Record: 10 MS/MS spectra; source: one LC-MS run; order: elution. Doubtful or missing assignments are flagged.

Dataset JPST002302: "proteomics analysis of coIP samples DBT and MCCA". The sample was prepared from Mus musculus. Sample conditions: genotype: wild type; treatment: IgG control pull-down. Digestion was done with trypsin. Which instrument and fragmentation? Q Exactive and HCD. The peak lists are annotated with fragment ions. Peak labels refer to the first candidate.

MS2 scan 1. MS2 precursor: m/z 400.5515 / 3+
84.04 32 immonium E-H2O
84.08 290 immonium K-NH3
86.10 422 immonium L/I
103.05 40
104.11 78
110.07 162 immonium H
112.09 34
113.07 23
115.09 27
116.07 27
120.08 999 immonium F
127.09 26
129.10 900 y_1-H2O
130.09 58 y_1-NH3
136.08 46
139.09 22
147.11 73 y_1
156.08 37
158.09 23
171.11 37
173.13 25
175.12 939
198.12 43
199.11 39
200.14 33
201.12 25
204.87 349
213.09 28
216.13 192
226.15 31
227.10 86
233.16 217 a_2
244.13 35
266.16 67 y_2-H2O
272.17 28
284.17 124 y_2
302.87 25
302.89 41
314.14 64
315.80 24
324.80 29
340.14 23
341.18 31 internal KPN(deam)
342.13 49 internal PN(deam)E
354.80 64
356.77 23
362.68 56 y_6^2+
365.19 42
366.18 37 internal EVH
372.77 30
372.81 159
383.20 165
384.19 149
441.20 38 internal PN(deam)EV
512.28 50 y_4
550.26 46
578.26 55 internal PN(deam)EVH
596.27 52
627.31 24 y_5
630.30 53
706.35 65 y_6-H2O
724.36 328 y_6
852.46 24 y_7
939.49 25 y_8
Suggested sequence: FISKPN(deam)EVHK
Match probability: 98%
Modifications: deamidation on N6 | Bond coverage: 7 of 9

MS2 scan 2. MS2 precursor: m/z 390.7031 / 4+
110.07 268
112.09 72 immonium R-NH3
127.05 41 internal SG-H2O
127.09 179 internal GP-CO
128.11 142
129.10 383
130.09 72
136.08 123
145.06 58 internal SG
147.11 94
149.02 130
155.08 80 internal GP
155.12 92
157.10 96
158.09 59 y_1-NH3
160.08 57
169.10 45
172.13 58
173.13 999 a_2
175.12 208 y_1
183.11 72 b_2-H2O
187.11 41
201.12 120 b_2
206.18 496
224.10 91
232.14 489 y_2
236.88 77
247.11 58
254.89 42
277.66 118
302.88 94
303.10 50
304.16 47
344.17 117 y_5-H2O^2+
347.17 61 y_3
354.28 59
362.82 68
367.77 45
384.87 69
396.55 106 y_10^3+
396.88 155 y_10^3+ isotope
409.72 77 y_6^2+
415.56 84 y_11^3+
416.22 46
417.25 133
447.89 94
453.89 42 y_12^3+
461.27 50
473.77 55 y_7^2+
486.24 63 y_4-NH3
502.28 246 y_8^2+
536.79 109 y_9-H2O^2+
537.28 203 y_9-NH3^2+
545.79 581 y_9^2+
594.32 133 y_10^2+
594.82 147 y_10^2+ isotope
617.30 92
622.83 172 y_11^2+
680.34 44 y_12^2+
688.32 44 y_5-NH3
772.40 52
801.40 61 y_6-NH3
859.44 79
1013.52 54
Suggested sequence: TVDGPSGKLW(ox)RDGR
Match probability: 75%
Other contenders: something unlisted (confidence 25%)

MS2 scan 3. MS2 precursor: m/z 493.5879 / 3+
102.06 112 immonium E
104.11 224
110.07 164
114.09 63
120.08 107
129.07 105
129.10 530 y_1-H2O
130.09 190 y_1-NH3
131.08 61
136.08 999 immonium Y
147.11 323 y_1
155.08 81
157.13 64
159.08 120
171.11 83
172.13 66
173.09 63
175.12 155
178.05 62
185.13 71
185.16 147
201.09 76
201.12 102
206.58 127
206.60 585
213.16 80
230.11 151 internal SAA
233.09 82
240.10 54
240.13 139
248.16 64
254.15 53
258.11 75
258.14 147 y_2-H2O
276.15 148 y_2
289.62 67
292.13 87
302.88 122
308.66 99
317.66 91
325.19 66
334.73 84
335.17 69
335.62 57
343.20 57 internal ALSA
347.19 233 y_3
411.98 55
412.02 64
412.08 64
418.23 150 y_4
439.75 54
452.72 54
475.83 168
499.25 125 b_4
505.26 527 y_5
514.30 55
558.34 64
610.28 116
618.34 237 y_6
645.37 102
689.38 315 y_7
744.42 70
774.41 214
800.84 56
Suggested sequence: (ac)-AKQEYQALSAAEK
Match probability: 85%
Other contenders: something unlisted (confidence 15%)
Modifications: acetylation on the N-terminus | Bond coverage: 8 of 12

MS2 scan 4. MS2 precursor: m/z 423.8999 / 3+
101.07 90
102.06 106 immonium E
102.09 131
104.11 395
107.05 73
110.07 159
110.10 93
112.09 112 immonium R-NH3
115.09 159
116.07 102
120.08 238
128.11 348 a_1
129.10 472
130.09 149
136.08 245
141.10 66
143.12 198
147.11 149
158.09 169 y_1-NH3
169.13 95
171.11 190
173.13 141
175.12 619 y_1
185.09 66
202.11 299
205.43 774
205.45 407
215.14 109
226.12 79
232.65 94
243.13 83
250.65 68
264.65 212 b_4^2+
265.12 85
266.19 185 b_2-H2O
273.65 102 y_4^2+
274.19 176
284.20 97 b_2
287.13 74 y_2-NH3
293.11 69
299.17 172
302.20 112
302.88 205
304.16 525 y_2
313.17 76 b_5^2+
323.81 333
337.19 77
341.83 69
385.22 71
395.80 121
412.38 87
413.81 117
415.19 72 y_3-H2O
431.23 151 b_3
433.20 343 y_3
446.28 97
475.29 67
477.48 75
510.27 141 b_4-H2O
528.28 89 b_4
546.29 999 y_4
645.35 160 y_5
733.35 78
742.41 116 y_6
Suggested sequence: (ac)-LKM(ox)PPVLEER
Match probability: 90%
Modifications: acetylation on the N-terminus and oxidation on M3 | Bond coverage: 8 of 9

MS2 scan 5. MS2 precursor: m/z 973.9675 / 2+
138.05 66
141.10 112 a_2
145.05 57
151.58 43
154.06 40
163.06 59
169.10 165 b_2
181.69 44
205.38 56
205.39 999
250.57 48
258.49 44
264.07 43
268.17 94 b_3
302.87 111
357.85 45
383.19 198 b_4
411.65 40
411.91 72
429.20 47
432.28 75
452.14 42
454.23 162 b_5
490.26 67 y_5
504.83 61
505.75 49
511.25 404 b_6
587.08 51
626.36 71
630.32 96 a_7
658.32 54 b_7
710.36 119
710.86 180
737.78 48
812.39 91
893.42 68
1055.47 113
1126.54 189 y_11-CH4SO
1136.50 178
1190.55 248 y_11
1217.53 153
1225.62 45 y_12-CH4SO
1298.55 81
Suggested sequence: (+26)-AAVDAGFVPNDM(ox)QVGQTGK
Match probability: 40%
Other contenders: something unlisted (confidence 60%)

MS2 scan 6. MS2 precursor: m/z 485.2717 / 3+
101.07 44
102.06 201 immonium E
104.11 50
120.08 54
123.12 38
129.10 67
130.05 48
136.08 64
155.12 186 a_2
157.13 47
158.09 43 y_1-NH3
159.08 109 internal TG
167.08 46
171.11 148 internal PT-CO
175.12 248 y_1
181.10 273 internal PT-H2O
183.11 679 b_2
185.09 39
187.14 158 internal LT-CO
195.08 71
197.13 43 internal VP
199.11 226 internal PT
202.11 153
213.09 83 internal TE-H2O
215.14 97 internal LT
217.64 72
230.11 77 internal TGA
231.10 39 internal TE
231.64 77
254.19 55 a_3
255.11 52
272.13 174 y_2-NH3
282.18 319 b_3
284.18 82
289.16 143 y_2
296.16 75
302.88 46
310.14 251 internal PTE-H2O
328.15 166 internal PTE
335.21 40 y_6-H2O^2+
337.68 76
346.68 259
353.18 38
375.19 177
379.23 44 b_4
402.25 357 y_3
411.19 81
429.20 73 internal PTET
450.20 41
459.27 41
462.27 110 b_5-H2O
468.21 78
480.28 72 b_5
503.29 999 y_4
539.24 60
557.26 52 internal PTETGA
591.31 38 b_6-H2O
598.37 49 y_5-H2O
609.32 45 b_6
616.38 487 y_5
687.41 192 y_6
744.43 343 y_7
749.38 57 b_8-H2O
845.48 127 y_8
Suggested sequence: (+26)-VGVPTETGALTLNR
Match probability: 90%
Modifications: an acetaldehyde adduct on the N-terminus | Bond coverage: 12 of 13

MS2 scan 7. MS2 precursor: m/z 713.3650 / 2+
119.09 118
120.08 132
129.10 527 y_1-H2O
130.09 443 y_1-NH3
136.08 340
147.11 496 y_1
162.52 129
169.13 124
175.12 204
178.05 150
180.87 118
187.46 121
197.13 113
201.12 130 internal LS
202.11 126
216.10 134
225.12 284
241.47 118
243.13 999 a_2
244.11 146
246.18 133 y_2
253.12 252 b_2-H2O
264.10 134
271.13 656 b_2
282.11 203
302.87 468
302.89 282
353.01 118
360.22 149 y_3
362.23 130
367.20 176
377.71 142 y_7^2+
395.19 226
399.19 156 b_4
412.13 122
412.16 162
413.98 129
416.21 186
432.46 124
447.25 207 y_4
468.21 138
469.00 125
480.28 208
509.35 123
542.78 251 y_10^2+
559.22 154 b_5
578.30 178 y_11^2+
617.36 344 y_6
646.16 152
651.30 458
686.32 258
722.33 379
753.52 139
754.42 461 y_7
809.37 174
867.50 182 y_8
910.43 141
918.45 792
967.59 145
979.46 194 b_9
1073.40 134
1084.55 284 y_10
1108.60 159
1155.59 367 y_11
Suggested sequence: (ac)-DLAGC(cam)IHGLSNVK
Match probability: 80%
Other contenders: something unlisted (confidence 20%)

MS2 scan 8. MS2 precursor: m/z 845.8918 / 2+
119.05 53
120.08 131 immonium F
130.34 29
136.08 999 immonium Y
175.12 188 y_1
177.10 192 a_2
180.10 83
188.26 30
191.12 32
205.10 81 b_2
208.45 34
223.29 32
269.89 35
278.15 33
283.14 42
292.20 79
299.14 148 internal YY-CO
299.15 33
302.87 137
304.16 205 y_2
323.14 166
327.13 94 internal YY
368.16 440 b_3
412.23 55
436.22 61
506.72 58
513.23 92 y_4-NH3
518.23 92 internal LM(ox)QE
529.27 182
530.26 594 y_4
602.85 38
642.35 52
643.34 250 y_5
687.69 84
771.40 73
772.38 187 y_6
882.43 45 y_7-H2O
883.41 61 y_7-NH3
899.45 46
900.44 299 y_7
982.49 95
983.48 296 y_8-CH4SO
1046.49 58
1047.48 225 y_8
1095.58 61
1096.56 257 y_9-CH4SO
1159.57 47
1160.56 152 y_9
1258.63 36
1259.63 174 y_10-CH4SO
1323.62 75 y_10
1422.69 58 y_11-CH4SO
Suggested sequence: GFYYLM(ox)QELPQ(deam)ER
Match probability: 95%
Modifications: oxidation on M6 and deamidation on Q11 | Bond coverage: 10 of 12

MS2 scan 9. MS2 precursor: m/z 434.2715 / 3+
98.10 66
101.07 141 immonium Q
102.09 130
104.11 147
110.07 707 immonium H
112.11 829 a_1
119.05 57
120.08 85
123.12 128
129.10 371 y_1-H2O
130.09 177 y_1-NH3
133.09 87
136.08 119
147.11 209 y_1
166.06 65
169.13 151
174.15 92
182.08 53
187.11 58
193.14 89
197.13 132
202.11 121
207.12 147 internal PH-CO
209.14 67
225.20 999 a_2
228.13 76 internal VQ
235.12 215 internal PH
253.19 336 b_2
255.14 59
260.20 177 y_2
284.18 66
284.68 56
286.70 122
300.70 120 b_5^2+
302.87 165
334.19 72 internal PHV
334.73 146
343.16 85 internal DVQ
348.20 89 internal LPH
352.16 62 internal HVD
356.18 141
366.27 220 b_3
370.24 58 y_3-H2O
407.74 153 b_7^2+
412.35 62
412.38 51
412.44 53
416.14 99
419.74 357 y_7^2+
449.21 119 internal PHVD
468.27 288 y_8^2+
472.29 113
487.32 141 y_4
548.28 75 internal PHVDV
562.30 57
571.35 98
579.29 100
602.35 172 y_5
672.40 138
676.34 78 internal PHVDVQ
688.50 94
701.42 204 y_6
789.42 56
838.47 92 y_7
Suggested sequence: (+26)-LILPHVDVQLK
Match probability: 85%
Other contenders: something unlisted (confidence 15%)
Modifications: an acetaldehyde adduct on the N-terminus | Bond coverage: 8 of 10

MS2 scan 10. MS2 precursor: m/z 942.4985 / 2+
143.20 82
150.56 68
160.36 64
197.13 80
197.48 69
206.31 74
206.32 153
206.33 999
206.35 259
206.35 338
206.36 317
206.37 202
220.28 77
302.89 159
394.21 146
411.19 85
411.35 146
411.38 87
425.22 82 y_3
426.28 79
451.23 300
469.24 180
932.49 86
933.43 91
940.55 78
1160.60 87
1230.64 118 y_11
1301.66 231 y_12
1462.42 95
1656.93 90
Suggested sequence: EKPARAESKSFAVGMFK picked at isotope +1
Match probability: 60%
Other contenders: something unlisted (confidence 40%)